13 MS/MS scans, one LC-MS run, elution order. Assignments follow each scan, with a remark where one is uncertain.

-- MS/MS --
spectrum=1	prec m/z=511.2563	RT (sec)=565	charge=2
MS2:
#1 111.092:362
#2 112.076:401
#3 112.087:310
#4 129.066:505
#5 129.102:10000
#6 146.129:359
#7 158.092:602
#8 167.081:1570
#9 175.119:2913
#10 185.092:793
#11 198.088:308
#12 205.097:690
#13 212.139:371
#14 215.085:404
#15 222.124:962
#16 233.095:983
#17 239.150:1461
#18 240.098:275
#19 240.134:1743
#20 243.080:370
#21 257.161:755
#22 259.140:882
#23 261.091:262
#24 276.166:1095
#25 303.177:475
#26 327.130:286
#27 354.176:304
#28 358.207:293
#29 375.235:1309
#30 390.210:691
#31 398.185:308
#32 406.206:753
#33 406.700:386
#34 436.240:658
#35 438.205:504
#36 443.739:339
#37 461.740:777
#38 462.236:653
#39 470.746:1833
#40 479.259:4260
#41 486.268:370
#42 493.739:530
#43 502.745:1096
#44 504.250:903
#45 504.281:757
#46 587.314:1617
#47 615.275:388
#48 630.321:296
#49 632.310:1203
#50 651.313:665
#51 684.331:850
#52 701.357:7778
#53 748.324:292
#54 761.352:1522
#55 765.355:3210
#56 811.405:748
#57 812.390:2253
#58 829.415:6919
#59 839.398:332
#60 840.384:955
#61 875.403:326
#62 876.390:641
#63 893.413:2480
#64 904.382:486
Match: KQNM(+15.99)EVTR
Chance of being right: 99%
Elemental formula: C40H72N14O15S; Monoisotopic mass: 1020.5022 Da; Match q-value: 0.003; Precursor neutral mass: 1020.498 Da
Fragment assignments:
175.119 y1 +R
276.166 y2 +T
375.235 y3 +V
504.281 y4 +E
651.313 y5 +M(+15.99)
765.355 y6 +N
893.413 y7 +Q
257.161 b2 +KQ
158.092 y1-NH3
259.140 y2-NH3
358.207 y3-NH3
486.268 y4-H2O
587.314 y5-CH4SO
701.357 y6-CH4SO
748.324 y6-NH3
829.415 y7-CH4SO
875.403 y7-H2O
876.390 y7-NH3
438.205 y7-H2O++
239.150 b2-H2O
240.134 b2-NH3
354.176 b3-NH3
479.259 p-CH4SO++
502.745 p-NH3++
112.087 R-NH3 immonium

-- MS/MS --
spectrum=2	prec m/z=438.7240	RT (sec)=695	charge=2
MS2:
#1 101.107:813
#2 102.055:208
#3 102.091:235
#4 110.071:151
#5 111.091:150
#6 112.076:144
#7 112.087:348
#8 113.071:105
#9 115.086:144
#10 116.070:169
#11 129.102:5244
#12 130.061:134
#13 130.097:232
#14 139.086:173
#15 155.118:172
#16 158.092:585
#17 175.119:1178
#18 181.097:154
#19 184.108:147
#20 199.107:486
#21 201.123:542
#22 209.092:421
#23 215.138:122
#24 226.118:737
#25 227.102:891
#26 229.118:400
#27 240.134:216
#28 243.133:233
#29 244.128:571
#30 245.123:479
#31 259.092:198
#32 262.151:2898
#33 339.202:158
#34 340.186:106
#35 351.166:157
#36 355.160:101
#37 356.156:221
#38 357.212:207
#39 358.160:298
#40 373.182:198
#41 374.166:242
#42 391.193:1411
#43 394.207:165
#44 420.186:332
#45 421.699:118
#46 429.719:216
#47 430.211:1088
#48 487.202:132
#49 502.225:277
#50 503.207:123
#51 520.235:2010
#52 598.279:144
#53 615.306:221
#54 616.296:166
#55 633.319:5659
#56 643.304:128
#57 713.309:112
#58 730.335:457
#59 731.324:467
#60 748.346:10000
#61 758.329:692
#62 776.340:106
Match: KDLEESR
Chance of being right: 99%
Elemental formula: C35H61N11O15; Monoisotopic mass: 875.4349 Da; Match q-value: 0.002; Precursor neutral mass: 875.433 Da
Fragment assignments:
175.119 y1 +R
262.151 y2 +S
391.193 y3 +E
520.235 y4 +E
633.319 y5 +L
748.346 y6 +D
244.128 b2 +KD
357.212 b3 +L
158.092 y1-NH3
245.123 y2-NH3
373.182 y3-H2O
374.166 y3-NH3
502.225 y4-H2O
503.207 y4-NH3
616.296 y5-NH3
730.335 y6-H2O
731.324 y6-NH3
226.118 b2-H2O
227.102 b2-NH3
339.202 b3-H2O
340.186 b3-NH3
101.107 a1
429.719 p-H2O++
430.211 p-NH3++
201.123 int(DL-CO)
215.138 int(LE-CO)
229.118 int(DL)
243.133 int(LE)
259.092 int(EE)
358.160 int(DLE)
487.202 int(DLEE)
102.055 E immonium
112.087 R-NH3 immonium

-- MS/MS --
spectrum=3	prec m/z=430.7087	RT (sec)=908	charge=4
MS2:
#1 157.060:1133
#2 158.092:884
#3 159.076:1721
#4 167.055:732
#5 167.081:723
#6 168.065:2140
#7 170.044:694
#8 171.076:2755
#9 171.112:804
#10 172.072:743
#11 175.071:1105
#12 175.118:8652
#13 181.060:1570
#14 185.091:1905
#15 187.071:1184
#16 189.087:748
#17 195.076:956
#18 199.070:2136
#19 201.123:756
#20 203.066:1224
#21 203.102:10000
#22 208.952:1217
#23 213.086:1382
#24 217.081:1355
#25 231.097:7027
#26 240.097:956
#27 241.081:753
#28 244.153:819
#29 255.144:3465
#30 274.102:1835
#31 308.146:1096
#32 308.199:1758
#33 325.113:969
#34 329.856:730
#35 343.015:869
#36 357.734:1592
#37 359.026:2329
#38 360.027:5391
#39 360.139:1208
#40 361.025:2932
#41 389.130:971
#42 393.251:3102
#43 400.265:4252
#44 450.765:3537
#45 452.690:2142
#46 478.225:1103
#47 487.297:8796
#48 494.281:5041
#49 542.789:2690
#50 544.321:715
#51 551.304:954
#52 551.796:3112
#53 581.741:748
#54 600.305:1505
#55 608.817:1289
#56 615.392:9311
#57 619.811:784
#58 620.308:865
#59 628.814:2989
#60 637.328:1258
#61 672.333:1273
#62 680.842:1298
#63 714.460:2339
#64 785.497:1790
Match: TEESGNN(+0.98)SDAVKSPKR
Chance of being right: 65%
Lower-ranked matches: TEESGN(+0.98)NSDAVKSPKR (confidence 30%)
Too few site-determining ions to place the modification firmly.
From protein: Anion exchange protein (Q8I8G6); Location: 1146-1161; Precursor neutral mass: 1718.806 Da
Fragment assignments, assuming the first:
175.118 y1 +R
400.265 y3 +PK
487.297 y4 +S
244.153 y4++
615.392 y5 +K
308.199 y5++
714.460 y6 +V
357.734 y6++
785.497 y7 +A
393.251 y7++
450.765 y8++ +D
494.281 y9++ +S
329.856 y9+++
551.796 y10++ +N(+0.98)
608.817 y11++ +N
637.328 y12++ +G
680.842 y13++ +S
231.097 b2 +TE
360.139 b3 +E
158.092 y1-NH3
542.789 y10-H2O++
600.305 y11-NH3++
628.814 y12-NH3++
672.333 y13-NH3++
213.086 b2-H2O
203.102 a2
159.076 int(DA-CO)
167.081 int(SP-H2O)
171.112 int(AV)
172.072 int(GN)
175.071 int(N(+0.98)S-CO)
185.091 int(SP)
187.071 int(DA)
189.087 int(ES-CO)
199.070 int(ES-H2O)
203.066 int(N(+0.98)S)
217.081 int(ES)
274.102 int(ESG)
389.130 int(N(+0.98)SDA)

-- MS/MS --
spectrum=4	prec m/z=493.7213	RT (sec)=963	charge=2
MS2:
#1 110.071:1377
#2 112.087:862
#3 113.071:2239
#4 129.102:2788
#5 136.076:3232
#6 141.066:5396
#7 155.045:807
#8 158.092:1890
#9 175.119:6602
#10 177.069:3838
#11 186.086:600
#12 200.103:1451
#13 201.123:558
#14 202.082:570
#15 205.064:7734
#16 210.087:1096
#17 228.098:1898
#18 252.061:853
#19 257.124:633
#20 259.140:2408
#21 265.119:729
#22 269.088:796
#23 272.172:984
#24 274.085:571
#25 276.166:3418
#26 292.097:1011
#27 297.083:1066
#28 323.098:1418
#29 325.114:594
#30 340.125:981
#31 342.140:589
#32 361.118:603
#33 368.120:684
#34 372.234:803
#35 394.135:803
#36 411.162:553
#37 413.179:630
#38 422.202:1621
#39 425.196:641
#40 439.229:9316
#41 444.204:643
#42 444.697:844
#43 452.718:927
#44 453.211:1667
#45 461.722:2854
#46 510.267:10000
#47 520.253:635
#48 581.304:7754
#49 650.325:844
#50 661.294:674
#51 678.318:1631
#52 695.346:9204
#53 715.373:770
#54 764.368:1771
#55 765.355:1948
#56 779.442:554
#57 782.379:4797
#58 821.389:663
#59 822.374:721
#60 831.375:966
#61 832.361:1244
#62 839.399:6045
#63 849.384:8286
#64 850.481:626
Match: M(+15.99)GSNAAYTR
Chance of being right: 99%
Elemental formula: C39H63N13O15S; Monoisotopic mass: 985.4287 Da; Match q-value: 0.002; Precursor neutral mass: 985.428 Da
Fragment assignments:
175.119 y1 +R
276.166 y2 +T
439.229 y3 +Y
510.267 y4 +A
581.304 y5 +A
695.346 y6 +N
782.379 y7 +S
839.399 y8 +G
205.064 b2 +M(+15.99)G
292.097 b3 +S
158.092 y1-NH3
259.140 y2-NH3
422.202 y3-NH3
678.318 y6-NH3
764.368 y7-H2O
765.355 y7-NH3
821.389 y8-H2O
822.374 y8-NH3
141.066 b2-CH4SO
228.098 b3-CH4SO
274.085 b3-H2O
342.140 b4-CH4SO
413.179 b5-CH4SO
177.069 a2
461.722 p-CH4SO++
186.086 int(NA)
202.082 int(SN)
257.124 int(NAA)
265.119 int(YT)
112.087 R-NH3 immonium
136.076 Y immonium

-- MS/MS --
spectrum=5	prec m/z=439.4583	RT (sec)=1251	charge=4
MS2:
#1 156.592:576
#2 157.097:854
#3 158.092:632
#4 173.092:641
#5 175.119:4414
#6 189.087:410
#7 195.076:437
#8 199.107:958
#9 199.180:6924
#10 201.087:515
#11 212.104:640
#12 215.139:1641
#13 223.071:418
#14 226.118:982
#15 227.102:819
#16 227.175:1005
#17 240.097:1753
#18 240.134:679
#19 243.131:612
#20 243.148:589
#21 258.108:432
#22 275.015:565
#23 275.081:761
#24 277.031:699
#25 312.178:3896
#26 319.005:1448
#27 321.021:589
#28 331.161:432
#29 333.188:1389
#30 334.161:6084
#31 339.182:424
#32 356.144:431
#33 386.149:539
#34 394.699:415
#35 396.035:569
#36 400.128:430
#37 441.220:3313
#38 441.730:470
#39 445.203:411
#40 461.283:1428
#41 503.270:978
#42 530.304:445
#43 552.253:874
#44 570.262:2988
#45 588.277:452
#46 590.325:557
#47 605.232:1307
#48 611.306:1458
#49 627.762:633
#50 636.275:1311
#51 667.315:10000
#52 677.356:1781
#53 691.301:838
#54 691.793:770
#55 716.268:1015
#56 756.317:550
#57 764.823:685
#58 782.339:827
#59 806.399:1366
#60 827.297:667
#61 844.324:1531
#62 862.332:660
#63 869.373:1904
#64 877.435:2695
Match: S(+79.97)PVPSEKAAESEKSAR as its M+2 isotope
Chance of being right: 75%
Lower-ranked matches: SPVPS(+79.97)EKAAESEKSAR as its M+2 isotope (confidence 15%)
Too few site-determining ions to place the modification firmly.
From protein: Neurofilament protein (NF220, Q25388); Location: 960-975; Precursor neutral mass: 1753.804 Da (M+2 peak)
Fragment assignments, assuming the first:
175.119 y1 +R
333.188 y3 +SA
461.283 y4 +K
590.325 y5 +E
677.356 y6 +S
339.182 y6++
806.399 y7 +E
877.435 y8 +A
158.092 y1-NH3
394.699 y7-H2O++

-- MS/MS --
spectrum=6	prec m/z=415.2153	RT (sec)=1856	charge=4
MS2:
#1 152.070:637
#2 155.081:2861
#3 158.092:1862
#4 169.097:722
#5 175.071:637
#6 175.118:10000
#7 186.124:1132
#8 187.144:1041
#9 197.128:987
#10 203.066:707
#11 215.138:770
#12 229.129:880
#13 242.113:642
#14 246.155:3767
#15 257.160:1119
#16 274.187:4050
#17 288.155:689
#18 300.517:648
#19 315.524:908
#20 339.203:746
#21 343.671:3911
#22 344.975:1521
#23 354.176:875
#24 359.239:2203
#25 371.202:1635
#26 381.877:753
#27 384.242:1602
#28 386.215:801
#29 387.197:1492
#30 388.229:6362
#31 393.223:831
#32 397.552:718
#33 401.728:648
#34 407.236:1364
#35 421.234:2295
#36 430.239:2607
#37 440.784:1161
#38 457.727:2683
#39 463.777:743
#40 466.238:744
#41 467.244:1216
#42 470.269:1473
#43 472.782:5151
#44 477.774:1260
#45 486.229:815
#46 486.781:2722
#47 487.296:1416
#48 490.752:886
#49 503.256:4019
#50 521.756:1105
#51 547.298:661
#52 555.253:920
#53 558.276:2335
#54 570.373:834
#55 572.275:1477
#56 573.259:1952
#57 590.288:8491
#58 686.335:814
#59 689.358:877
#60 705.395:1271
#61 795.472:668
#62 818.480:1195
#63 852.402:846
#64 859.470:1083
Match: RTYHQIDQEQIAR
Chance of being right: 99%
Elemental formula: C70H112N24O23; Monoisotopic mass: 1656.8332 Da; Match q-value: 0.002; Precursor neutral mass: 1656.832 Da
Fragment assignments:
175.118 y1 +R
246.155 y2 +A
359.239 y3 +I
487.296 y4 +Q
558.276 b4
686.335 b5 +Q
343.671 b5++
457.727 b7++ +ID
521.756 b8++ +Q
158.092 y1-NH3
229.129 y2-NH3
470.269 y4-NH3
393.223 a3

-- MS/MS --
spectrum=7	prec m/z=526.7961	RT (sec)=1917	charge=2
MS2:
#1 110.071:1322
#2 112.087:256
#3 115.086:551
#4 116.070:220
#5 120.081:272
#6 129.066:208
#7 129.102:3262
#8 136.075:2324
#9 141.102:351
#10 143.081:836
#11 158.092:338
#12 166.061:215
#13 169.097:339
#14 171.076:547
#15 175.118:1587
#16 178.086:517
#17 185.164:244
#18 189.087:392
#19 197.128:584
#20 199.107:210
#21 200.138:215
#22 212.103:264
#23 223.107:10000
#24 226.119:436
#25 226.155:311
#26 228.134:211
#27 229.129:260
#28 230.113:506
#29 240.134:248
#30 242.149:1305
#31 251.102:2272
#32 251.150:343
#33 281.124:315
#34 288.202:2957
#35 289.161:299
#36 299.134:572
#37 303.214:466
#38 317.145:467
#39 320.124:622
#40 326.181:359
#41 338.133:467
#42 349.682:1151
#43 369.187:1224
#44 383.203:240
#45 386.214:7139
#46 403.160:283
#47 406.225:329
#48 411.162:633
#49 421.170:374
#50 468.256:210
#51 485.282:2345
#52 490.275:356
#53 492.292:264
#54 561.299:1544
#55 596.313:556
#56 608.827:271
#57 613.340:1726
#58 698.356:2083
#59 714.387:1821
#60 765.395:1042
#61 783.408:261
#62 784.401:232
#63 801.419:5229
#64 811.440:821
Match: AAVIHGTDLR
Chance of being right: 99%
Elemental formula: C45H77N15O14; Monoisotopic mass: 1051.5774 Da; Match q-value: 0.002; From protein: Sodium/potassium-transporting ATPase subunit alpha (A4LAB2); Location: 667-676; Precursor neutral mass: 1051.578 Da
Fragment assignments:
175.118 y1 +R
288.202 y2 +L
561.299 y5 +GTD
698.356 y6 +H
349.682 y6++
811.440 y7 +I
406.225 y7++
143.081 b2 +AA
242.149 b3 +V
492.292 b5 +IH
158.092 y1-NH3
115.086 a2
411.162 int(HGTD)
110.071 H immonium
112.087 R-NH3 immonium

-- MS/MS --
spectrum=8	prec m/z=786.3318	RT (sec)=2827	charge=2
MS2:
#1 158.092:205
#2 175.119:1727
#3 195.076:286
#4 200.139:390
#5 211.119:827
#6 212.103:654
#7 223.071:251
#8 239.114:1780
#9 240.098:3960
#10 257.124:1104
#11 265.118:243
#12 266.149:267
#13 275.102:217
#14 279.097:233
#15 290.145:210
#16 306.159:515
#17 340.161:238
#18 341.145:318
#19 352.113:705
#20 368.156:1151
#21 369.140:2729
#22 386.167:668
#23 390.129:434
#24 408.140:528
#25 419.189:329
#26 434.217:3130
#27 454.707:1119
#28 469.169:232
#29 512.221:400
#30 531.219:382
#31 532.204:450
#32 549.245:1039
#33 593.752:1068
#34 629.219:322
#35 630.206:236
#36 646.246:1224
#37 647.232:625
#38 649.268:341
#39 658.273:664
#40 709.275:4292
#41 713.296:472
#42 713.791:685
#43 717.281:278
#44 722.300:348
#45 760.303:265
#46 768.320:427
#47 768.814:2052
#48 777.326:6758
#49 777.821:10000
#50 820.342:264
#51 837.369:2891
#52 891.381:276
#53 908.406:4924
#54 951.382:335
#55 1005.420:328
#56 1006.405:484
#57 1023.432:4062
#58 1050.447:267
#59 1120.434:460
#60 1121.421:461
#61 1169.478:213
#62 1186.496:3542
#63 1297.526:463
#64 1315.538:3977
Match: QQEYDAKC(+57.02)DQMR
Chance of being right: 99%
Elemental formula: C62H98N20O24S2; Monoisotopic mass: 1570.6504 Da; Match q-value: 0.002; Precursor neutral mass: 1570.649 Da
Fragment assignments:
175.119 y1 +R
306.159 y2 +M
434.217 y3 +Q
549.245 y4 +D
709.275 y5 +C(+57.02)
837.369 y6 +K
419.189 y6++
908.406 y7 +A
454.707 y7++
1186.496 y9 +YD
593.752 y9++
1315.538 y10 +E
658.273 y10++
722.300 y11++ +Q
257.124 b2 +QQ
386.167 b3 +E
158.092 y1-NH3
820.342 y6-NH3
891.381 y7-NH3
1169.478 y9-NH3
1297.526 y10-H2O
649.268 y10-H2O++
713.296 y11-H2O++
713.791 y11-NH3++
239.114 b2-H2O
240.098 b2-NH3
368.156 b3-H2O
369.140 b3-NH3
531.219 b4-H2O
532.204 b4-NH3
646.246 b5-H2O
647.232 b5-NH3
717.281 b6-H2O
1120.434 b9-H2O
1121.421 b9-NH3
777.326 p-H2O++
777.821 p-NH3++
200.139 int(AK)
279.097 int(YD)
390.129 int(EYD-H2O)
408.140 int(EYD)

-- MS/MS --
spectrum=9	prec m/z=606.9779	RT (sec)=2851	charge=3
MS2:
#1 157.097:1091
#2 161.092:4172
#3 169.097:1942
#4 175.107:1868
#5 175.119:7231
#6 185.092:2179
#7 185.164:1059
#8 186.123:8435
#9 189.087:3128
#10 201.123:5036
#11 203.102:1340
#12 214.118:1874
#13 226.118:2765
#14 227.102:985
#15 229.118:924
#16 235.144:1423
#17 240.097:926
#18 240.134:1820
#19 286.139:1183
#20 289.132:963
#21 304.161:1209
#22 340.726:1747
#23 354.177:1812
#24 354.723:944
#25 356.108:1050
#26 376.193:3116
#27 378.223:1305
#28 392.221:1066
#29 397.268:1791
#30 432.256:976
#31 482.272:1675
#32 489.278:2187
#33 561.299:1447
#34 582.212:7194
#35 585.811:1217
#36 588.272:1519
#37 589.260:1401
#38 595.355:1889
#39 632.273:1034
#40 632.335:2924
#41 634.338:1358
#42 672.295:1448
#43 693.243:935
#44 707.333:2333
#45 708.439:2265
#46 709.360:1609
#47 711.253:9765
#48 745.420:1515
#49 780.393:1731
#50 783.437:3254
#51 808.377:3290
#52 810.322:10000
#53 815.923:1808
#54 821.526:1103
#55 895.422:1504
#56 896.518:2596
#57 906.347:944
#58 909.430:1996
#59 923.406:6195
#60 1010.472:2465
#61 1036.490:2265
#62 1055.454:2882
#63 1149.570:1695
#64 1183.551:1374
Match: TSPQQKLIIVEGC(+119.00)QR
Chance of being right: 85%
Lower-ranked matches: other (confidence 15%)
Elemental formula: C75H131N23O25S2; Monoisotopic mass: 1817.9128 Da; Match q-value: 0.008; Precursor neutral mass: 1817.912 Da
Fragment assignments:
175.119 y1 +R
582.212 y4 +GC(+119.00)Q
711.253 y5 +E
810.322 y6 +V
923.406 y7 +I
1036.490 y8 +I
1149.570 y9 +L
815.923 y13++
189.087 b2 +TS
286.139 b3 +P
783.437 b7
392.221 b7++
896.518 b8 +I
693.243 y5-H2O
161.092 a2
157.097 int(SP-CO)
185.092 int(SP)
201.123 int(VE-CO)
226.118 int(PQ)
229.118 int(VE)
354.177 int(PQQ)
482.272 int(PQQK)
595.355 int(PQQKL)
708.439 int(PQQKLI)

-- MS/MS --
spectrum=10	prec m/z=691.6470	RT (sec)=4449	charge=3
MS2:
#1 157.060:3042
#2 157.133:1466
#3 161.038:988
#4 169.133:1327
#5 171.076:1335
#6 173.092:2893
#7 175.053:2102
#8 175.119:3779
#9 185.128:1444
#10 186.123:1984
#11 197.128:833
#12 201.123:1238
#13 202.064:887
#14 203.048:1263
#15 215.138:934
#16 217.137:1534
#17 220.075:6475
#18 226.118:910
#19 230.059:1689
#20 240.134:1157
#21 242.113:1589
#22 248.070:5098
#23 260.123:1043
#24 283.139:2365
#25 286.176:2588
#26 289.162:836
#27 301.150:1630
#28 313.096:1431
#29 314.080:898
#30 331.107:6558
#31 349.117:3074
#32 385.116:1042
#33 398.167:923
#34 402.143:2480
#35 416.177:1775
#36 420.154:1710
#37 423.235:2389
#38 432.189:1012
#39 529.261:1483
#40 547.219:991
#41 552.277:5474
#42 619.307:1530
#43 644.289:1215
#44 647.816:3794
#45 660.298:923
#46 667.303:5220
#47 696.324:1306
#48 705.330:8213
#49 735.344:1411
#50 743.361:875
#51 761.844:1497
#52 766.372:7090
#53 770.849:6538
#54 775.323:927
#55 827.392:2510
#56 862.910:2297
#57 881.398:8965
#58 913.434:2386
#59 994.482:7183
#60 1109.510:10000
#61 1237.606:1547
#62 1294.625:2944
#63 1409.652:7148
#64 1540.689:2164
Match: C(+57.02)STALMN(+0.98)GKDLDVDETFR
Chance of being right: 99%
Elemental formula: C85H137N23O33S2; Monoisotopic mass: 2071.9191 Da; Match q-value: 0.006; From protein: Sodium/potassium-transporting ATPase subunit alpha (A4LAB2); Location: 523-540; Precursor neutral mass: 2071.919 Da
Fragment assignments:
175.119 y1 +R
423.235 y3 +TF
552.277 y4 +E
667.303 y5 +D
766.372 y6 +V
881.398 y7 +D
994.482 y8 +L
1109.510 y9 +D
1237.606 y10 +K
619.307 y10++
1294.625 y11 +G
647.816 y11++
1409.652 y12 +N(+0.98)
705.330 y12++
1540.689 y13 +M
770.849 y13++
827.392 y14++ +L
862.910 y15++ +A
913.434 y16++ +T
248.070 b2 +C(+57.02)S
349.117 b3 +T
420.154 b4 +A
696.324 y12-H2O++
761.844 y13-H2O++
230.059 b2-H2O
331.107 b3-H2O
402.143 b4-H2O
220.075 a2
157.133 int(AL-CO)
173.092 int(TA)
185.128 int(AL)
186.123 int(GK)
242.113 int(STA-H2O)
260.123 int(STA)
286.176 int(TAL)
301.150 int(N(+0.98)GK)
416.177 int(N(+0.98)GKD)
432.189 int(MN(+0.98)GK)

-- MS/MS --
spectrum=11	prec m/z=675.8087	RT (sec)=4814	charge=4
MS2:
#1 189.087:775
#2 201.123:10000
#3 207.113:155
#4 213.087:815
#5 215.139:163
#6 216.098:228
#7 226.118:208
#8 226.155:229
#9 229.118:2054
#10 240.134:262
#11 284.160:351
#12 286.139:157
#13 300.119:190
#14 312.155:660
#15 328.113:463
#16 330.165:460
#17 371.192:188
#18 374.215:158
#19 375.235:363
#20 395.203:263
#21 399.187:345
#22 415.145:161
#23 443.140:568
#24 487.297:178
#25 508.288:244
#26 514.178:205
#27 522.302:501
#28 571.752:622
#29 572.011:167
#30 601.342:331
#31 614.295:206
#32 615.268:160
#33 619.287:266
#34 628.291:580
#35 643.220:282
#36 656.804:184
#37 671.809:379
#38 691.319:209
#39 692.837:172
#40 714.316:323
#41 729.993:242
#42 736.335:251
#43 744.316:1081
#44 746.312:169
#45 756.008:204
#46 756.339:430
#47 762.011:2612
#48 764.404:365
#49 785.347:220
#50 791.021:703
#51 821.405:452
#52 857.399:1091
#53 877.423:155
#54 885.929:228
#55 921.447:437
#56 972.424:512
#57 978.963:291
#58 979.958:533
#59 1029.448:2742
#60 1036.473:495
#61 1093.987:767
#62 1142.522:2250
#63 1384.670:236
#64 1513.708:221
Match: DLTSPDDDAEKENKLGDIC(+119.00)FSLR
Chance of being right: 90%
Elemental formula: C111H178N30O44S2; Monoisotopic mass: 2699.2055 Da; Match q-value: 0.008; Precursor neutral mass: 2699.206 Da
Fragment assignments:
375.235 y3 +SLR
522.302 y4 +F
857.399 y6 +IC(+119.00)
972.424 y7 +D
1029.448 y8 +G
1142.522 y9 +L
1384.670 y11 +NK
692.837 y11++
1513.708 y12 +E
821.405 y13++ +K
885.929 y14++ +E
921.447 y15++ +A
1036.473 y17++ +DD
691.319 y17+++
1093.987 y18++ +D
762.011 y19+++ +P
791.021 y20+++ +S
229.118 b2 +DL
330.165 b3 +T
978.963 b18++
312.155 b3-H2O
399.187 b4-H2O
201.123 a2
189.087 int(TS)
213.087 int(PD)
215.139 int(LT)
286.139 int(TSP)
300.119 int(SPD)
328.113 int(PDD)
415.145 int(SPDD)
443.140 int(PDDD)
514.178 int(PDDDA)
643.220 int(PDDDAE)

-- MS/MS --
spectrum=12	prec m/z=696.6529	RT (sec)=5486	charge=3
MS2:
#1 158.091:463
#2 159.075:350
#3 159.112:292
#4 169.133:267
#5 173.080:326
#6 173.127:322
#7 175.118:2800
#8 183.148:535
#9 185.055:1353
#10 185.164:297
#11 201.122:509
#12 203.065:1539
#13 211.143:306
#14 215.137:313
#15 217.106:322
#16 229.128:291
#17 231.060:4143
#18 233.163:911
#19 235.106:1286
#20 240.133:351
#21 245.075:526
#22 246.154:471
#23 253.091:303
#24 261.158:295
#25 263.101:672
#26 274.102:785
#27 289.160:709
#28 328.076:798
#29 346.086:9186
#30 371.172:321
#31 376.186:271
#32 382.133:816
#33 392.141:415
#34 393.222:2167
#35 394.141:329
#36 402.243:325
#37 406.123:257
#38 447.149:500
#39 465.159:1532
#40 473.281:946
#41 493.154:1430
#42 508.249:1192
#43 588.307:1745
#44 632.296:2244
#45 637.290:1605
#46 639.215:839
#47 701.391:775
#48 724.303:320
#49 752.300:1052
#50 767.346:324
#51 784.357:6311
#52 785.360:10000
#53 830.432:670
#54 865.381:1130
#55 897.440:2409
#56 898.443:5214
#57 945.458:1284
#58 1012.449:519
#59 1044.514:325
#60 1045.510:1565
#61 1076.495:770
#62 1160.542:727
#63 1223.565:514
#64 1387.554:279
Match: DHQ(+0.98)PC(+57.02)IIFMDEIDAIGGR
Chance of being right: 99%
Elemental formula: C89H138N24O30S2; Monoisotopic mass: 2086.9452 Da; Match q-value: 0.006; From protein: 26S proteasome regulatory subunit 10B (PSMC6, P62333); Location: 224-241; Precursor neutral mass: 2086.937 Da
Fragment assignments:
175.118 y1 +R
289.160 y3 +GG
402.243 y4 +I
473.281 y5 +A
588.307 y6 +D
701.391 y7 +I
830.432 y8 +E
945.458 y9 +D
1076.495 y10 +M
1223.565 y11 +F
253.091 b2 +DH
382.133 b3 +Q(+0.98)
639.215 b5 +PC(+57.02)
752.300 b6 +I
865.381 b7 +I
1012.449 b8 +F
1387.554 b11 +MDE
158.091 y1-NH3
724.303 a6

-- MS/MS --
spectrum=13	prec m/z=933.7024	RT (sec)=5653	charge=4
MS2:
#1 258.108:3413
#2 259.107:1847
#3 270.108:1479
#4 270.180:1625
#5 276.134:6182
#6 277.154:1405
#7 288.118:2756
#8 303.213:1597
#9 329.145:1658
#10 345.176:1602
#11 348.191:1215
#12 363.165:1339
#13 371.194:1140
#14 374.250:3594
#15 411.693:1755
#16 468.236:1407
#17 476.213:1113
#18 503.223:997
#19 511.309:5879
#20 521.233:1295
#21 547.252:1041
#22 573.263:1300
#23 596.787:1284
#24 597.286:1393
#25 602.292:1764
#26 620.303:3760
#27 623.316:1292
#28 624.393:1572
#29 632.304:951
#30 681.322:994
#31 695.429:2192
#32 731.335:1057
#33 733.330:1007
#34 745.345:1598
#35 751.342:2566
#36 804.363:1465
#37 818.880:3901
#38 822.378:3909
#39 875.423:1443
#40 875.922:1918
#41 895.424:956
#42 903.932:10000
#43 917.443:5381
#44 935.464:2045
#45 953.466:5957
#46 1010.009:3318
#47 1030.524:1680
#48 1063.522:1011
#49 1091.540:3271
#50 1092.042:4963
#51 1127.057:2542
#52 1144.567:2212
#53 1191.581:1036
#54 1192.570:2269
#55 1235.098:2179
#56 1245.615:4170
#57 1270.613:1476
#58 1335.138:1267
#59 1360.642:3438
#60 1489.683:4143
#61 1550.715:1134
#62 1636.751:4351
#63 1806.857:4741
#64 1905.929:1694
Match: FQSSAVMALQEASEAYLVGLFEDTNLC(+119.00)AIHAKR
Chance of being right: 90%
Elemental formula: C162H255N43O52S3; Monoisotopic mass: 3730.7793 Da; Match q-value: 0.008; Precursor neutral mass: 3730.780 Da
Fragment assignments:
303.213 y2 +KR
374.250 y3 +A
511.309 y4 +H
624.393 y5 +I
695.429 y6 +A
917.443 y7 +C(+119.00)
1030.524 y8 +L
1144.567 y9 +N
1245.615 y10 +T
623.316 y10++
1360.642 y11 +D
1489.683 y12 +E
745.345 y12++
1636.751 y13 +F
818.880 y13++
875.423 y14++ +L
1806.857 y15 +G
903.932 y15++
1905.929 y16 +V
953.466 y16++
1010.009 y17++ +L
1091.540 y18++ +Y
1127.057 y19++ +A
1191.581 y20++ +E
1235.098 y21++ +S
1270.613 y22++ +A
1335.138 y23++ +E
276.134 b2 +FQ
363.165 b3 +S
521.233 b5 +SA
620.303 b6 +V
751.342 b7 +M
822.378 b8 +A
935.464 b9 +L
1063.522 b10 +Q
1192.570 b11 +E
1550.715 b15
895.424 y15-NH3++
259.107 b2-NH3
503.223 b5-H2O
602.292 b6-H2O
733.330 b7-H2O
804.363 b8-H2O
258.108 int(QE)
270.108 int(EAS-H2O)
270.180 int(LVG)
277.154 int(YL)
288.118 int(EAS)
329.145 int(QEA)
345.176 int(SSAV)
348.191 int(AYL)
371.194 int(LQE)
875.922 y14++ M+1
1092.042 y18++ M+1

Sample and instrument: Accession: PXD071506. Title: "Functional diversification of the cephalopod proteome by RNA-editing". The study covers Homo sapiens and Doryteuthis pealeii. The study examines how extensive ADAR-mediated RNA editing (protein recoding) in the squid Doryteuthis pealeii reshapes the proteome, covering protein abundance, stability, subcellular localization, post-translational modifications and enzyme activity. It uses multi-protease abundance proteomics, phosphoproteomics and solvent-shift assays, with follow-up functional work on edited variants of the E3 ligase MARCHF5. Multi-protease digestion for abundance proteomics, phosphopeptide enrichment, and solvent-shift protein stability assays; LC-MS/MS on an Orbitrap Exploris 480. Peptides were generated by digestion with trypsin. The instrument in this experiment was Orbitrap Exploris 480; ions were fragmented by HCD.